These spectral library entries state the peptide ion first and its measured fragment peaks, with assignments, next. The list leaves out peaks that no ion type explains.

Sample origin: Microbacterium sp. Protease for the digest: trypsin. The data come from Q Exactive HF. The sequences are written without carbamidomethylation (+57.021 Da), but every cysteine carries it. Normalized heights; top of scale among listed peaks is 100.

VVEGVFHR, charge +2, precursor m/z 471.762
72.081 99 imm. V
110.072 8 imm. H
171.149 100 a2
175.119 19 y1
199.144 34 b2
229.119 4 internal VE
459.246 14 y3
615.336 31 y5
744.380 71 y6
Assignment confidence: firm